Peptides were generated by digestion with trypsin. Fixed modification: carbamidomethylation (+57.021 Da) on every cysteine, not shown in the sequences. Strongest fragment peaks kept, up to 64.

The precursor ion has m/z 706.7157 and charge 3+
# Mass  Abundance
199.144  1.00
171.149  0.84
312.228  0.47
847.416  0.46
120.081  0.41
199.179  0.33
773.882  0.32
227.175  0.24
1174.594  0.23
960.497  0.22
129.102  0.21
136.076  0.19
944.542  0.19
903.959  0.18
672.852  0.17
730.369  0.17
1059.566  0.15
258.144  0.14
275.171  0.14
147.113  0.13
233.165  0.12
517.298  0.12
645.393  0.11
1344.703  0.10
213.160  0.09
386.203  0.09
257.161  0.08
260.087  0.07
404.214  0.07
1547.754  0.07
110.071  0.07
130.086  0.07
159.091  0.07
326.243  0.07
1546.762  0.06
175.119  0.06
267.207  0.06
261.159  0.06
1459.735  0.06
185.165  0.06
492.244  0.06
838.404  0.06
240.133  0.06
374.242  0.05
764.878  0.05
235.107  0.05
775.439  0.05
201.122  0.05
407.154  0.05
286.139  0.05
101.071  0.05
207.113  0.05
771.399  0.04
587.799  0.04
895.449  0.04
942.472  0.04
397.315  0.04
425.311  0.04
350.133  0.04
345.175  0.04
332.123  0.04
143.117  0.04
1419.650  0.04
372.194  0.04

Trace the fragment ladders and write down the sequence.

A precursor at m/z 706.7157 with charge 3+ means a neutral mass of 2117.125 Da.

The y-ion series, read from the C-terminus, with a start of 19.018 (water plus a proton):
y1 147.113: +128.095 = K
y2 275.171: +128.058 = Q
y3 404.214: +129.043 = E
y4 517.298: +113.084 = L/I
y5 645.393: +128.095 = K
y ion 1459.735: +814.342 = an unread stretch
y ion 1546.762: +87.027 = S
End of the y ladder to MH+: 571.37 = an unread stretch

Take a proton (1.007) as the start and read the b series from the N-terminus:
b2 199.144: +198.137 = maybe V + V
b3 312.228: +113.084 = L/I
b4 425.311: +113.083 = L/I
b ion 944.542: +519.231 = an unread stretch
b ion 1059.566: +115.024 = D
b ion 1174.594: +115.028 = D
b ion 1344.703: +170.109 = possibly A + V, or G + L/I

From b 425.311, y 1546.762 and the neutral mass: 147.07 = F
From b 944.542, y 1459.735 and the neutral mass: 285.14 = possibly E + R, or V + W
From b 1344.703, y 645.393 and the neutral mass: 129.04 = E

The steps fix [198.137 Da]LLFS[285.14 Da]DD[170.109 Da]EKLEQK, where a mass stands for residues that they leave open. I and L are not distinguished.

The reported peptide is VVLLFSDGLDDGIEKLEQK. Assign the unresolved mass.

198.137 Da is VV, whose residues add up to 198.137.
285.14 Da is DGL, whose residues add up to 285.132.
170.109 Da is GI, whose residues add up to 170.106.
The whole peptide comes to 2117.126 Da, against 2117.125 measured.

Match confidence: firm, 99%
Peak labels:
- imm. Q, 101.071
- imm. F, 120.081
- y1-H2O+, 129.102
- y1-NH3+, 130.086
- y1+, 147.113
- a2+, 171.149
- internal-VL-CO, 185.165
- b2+, 199.144
- internal-LL-CO, 199.179
- internal-FS-CO, 207.113
- internal-VL, 213.160
- internal-LL, 227.175
- internal-LF-CO, 233.165
- internal-FS, 235.107
- y2-H2O+, 257.161
- y2-NH3+, 258.144
- internal-SDG, 260.087
- internal-LF, 261.159
- y2+, 275.171
- internal-DGL, 286.139
- b3+, 312.228
- internal-VLL, 326.243
- internal-FSD-H2O, 332.123
- internal-FSD, 350.133
- internal-LLF, 374.242
- y3-H2O+, 386.203
- a4+, 397.315
- y3+, 404.214
- internal-FSDG, 407.154
- b4+, 425.311
- y4+, 517.298
- y10++, 587.799
- y5+, 645.393
- y12++, 672.852
- y13++, 730.369
- y14-H2O++, 764.878
- y14++, 773.882
- y15-H2O++, 838.404
- y15++, 847.416
- y16-NH3++, 895.449
- y16++, 903.959
- b9+, 944.542
- y17++, 960.497
- b10+, 1059.566
- b11+, 1174.594
- b13+, 1344.703
- y13+, 1459.735
- y14+, 1546.762
- y14+ isotope, 1547.754